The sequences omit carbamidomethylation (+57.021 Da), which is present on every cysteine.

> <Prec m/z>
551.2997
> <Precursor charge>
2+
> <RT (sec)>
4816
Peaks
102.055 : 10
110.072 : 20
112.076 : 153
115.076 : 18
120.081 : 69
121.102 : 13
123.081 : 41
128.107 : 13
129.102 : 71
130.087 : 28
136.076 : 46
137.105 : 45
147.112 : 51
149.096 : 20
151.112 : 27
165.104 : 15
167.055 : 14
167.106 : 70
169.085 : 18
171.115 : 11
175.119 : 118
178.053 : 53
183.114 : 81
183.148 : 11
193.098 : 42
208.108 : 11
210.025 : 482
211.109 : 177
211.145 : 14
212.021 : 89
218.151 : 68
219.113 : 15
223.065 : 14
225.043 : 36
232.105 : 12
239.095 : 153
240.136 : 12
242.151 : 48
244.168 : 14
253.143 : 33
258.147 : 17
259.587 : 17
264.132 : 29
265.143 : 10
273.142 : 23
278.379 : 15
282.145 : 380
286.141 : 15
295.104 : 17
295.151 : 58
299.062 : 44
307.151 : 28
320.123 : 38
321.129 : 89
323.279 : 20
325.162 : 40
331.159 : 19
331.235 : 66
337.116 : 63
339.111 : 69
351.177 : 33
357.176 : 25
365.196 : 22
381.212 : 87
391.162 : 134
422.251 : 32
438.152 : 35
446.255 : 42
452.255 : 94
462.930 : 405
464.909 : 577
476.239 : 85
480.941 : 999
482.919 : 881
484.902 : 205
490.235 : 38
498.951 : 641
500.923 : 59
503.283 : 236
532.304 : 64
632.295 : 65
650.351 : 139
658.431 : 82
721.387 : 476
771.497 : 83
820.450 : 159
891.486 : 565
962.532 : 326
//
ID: [+42.0106]-PAAVAFGDIAK
Reliability: firm
Also possible: none in contention
Modified residues: acetylation on the N-terminus
Precursor mass error: -1.6 ppm
Intensity explained: 36%
Backbone bonds with an ion: 10 of 10
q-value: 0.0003
Taxon: Chlamydomonas reinhardtii
Observed mass: 1100.585 Da
Residues the ladder does not order: none
Fragment assignments: 112.076 a1; 120.081 imm F; 129.102 y1-H2O; 130.087 y1-NH3; 147.112 y1; 183.114 a2; 193.098 b2-H2O; 211.109 b2; 218.151 y2; 242.151 int AAV; 264.132 b3-H2O; 282.145 b3; 286.141 int GDI; 320.123 int FGD; 331.235 y3; 357.176 int GDIA; 381.212 b4; 391.162 int AFGD; 446.255 y4; 452.255 b5; 503.283 y5; 650.351 y6; 721.387 y7; 820.450 y8; 891.486 y9; 962.532 y10

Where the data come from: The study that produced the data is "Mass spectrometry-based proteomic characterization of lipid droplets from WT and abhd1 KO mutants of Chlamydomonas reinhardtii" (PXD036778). The sample under study is from Chlamydomonas reinhardtii. Sample details: material: isolated lipid droplets; treatment: nitrogen starvation; genotype: wild type. Protease: trypsin. Instrument = Q Exactive HF.